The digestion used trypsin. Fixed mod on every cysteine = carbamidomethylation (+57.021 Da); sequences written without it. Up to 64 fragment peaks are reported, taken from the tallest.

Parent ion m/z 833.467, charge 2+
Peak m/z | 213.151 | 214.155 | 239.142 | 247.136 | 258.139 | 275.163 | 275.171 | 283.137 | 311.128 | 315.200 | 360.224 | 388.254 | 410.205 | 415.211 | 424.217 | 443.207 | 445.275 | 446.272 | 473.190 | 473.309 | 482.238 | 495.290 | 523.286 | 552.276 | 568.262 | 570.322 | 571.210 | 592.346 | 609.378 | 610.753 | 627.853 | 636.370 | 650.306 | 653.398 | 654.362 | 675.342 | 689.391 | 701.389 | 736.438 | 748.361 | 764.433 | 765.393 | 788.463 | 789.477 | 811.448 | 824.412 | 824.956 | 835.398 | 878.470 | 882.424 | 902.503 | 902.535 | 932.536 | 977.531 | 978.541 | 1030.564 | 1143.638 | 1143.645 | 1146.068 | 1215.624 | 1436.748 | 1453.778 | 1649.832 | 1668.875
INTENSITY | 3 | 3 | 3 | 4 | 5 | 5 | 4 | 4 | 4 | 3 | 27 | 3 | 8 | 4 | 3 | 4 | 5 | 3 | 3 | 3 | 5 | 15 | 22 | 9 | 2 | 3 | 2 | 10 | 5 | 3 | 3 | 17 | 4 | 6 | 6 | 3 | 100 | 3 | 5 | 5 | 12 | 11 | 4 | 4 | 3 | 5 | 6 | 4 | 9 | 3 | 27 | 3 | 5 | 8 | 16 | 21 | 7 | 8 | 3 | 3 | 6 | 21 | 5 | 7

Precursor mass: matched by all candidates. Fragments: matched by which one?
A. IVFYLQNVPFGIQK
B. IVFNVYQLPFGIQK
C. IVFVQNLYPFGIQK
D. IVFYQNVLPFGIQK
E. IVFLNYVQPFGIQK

Choice A, IVFYLQNVPFGIQK. The b and y ion matches total 16 for A, 8 for B, 9 for C, 11 for D and 9 for E.

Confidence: confident, 99%
Peak annotations: y6 (689.391), y8 (902.503), b3 (360.224), b4 (523.286), y9 (1030.564), y12 (1453.778), b5 (636.370), a4 (495.290), b6 (764.433), y5 (592.346), b7 (878.470), internal-FYLQ (552.276), b8 (977.531), internal-VFY (410.205), y10 (1143.645), y12-NH3 (1436.748), precursor-NH3 2+ (824.956), y2-NH3 (258.139), y4 (445.275), a6 (736.438), y2 (275.171), y7 (788.463), y3 (388.254)